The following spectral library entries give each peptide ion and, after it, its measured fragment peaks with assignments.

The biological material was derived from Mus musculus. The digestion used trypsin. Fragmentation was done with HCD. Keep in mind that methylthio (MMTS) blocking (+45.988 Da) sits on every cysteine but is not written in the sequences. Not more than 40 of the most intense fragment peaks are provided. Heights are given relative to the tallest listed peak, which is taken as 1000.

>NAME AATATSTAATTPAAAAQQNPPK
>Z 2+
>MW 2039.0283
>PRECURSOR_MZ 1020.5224
m/z,intensity,label
178.222,203,
178.232,172,
226.118,126,b(3)-H2O
274.139,46,int. TAT
297.156,184,b(4)-H2O
315.166,116,b(4)
341.218,451,y(3)
396.188,47,
398.204,145,b(5)-H2O
414.198,109,
416.215,52,b(5)
438.235,56,y(4)-NH3
446.262,92,
451.230,50,
455.261,145,y(4)
467.225,120,
515.244,63,
550.263,145,
568.274,195,
586.284,131,b(7)-H2O
599.279,288,
621.255,253,
638.326,57,
639.311,184,
657.319,171,b(8)-H2O
675.329,109,b(8)
728.359,126,b(9)-H2O
752.367,166,
782.417,137,y(7)
853.447,63,y(8)
924.487,47,y(9)
956.503,839,
1075.556,115,y(11)-NH3
1092.579,1000,y(11)
1193.624,227,y(12)
1294.680,345,y(13)
1365.709,427,y(14)
1436.750,202,y(15)
1537.801,142,y(16)
1624.839,112,y(17)
Estimated confidence: very high

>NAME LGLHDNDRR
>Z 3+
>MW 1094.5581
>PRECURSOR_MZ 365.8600
m/z,intensity,label
143.118,173,a(2)
147.113,122,
166.114,149,y(2)++
171.113,79,b(2)
175.119,533,y(1)
226.629,97,
235.108,86,
253.093,132,int. HD
267.109,142,
271.463,258,y(6)+++
280.649,262,y(4)++
290.161,89,
308.172,102,int. GLH
313.209,76,y(2)-H2O
314.193,79,y(2)-NH3
328.166,142,y(8)+++
331.220,231,y(2)
338.162,146,y(5)++
340.125,164,
376.675,81,
382.183,89,
391.193,180,
391.234,88,
398.178,245,y(6)-NH3++
406.692,642,y(6)++
423.198,86,int. GLHD
463.234,133,y(7)++
474.226,112,
482.163,165,int. HDND
482.739,78,y(8)-H2O++
483.231,132,y(8)-NH3++
491.744,1000,y(8)++
497.793,340,
504.226,137,
520.237,226,
648.332,125,
652.270,120,
658.290,156,y(5)-NH3
763.356,133,
826.383,77,
Estimated confidence: very high